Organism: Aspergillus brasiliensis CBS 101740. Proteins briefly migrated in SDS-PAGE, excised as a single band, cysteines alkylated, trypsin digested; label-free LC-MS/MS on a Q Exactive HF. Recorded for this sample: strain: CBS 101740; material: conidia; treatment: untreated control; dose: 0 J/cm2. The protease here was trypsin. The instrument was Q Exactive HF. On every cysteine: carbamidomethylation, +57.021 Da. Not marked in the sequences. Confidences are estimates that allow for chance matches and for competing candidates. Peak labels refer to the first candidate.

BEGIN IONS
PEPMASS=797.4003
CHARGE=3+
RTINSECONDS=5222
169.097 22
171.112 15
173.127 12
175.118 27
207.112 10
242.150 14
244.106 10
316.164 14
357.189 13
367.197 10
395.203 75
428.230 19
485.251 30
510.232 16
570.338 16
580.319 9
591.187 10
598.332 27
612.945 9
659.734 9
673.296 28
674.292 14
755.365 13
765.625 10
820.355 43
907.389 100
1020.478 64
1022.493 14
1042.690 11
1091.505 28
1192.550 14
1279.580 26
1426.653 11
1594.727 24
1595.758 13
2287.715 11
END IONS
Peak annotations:
ion	m/z
y1	175.118
y3	395.203
y4	510.232
y5	673.296
y6	820.355
y7	907.389
y8	1020.478
y9	1091.505
y10	1192.550
y11	1279.580
y12	1426.653
y14	1594.727
b3	242.150
b4	428.230
b5	485.251
b6	598.332
b6-H2O	580.319
a6	570.338
PA internal	169.097
GI internal	171.112
WG internal	244.106
PAF internal	316.164
LWG internal	357.189
PTPA internal	367.197
Likeliest peptide: GALWGIPTPAFSTALSFYDGYR
P(correct): 99%
Chemical formula: C114H160N26O31
Intensity explained: 83%
Bond coverage: 16 of 21
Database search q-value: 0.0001
Source protein: 6-phosphogluconate dehydrogenase, decarboxylating (ASPBRDRAFT_70964, A0A1L9V0W5)
Location: 431-452
Protein's organism: Aspergillus brasiliensis
Measured neutral mass: 2389.179 Da
Order not fixed by the main ion series: G1-L3, P7-T8, P9-A10, G20-Y21